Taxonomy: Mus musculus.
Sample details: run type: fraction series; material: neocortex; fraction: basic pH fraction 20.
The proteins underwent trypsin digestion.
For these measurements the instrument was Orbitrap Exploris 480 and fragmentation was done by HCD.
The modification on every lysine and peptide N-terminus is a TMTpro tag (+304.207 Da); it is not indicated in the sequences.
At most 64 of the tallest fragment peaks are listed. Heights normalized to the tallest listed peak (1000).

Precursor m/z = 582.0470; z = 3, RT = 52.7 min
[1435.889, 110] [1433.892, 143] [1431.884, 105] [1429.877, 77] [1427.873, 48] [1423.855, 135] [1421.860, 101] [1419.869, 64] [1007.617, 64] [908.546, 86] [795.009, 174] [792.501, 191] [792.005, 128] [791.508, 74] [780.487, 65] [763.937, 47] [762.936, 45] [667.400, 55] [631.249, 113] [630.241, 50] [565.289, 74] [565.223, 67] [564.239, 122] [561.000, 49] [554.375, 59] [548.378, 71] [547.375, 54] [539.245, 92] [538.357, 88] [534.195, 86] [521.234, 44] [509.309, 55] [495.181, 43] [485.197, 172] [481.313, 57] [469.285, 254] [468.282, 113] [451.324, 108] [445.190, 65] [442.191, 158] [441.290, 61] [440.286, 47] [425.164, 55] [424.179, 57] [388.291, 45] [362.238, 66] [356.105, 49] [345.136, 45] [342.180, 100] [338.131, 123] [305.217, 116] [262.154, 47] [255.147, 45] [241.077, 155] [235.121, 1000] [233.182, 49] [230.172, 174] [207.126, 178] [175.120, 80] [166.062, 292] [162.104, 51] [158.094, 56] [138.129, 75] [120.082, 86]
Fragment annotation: 305.217 cleaved tag | 451.324 y1 | 538.357 y2 | 667.400 y3 | 780.487 y4 | 908.546 y6 | 1007.617 y7
Peptide matches: {"KVGALESK": "90%"}
Formula: C60[13C]21H141N13[15N]6O21 | Monoisotopic mass: 1743.1076 Da | Precursor mass error: +6.6 ppm | Explained intensity: 9% | Cleavages seen: 6 of 7 | Measured neutral mass: 1743.119 Da | Residues whose order the peaks leave open: G3-A4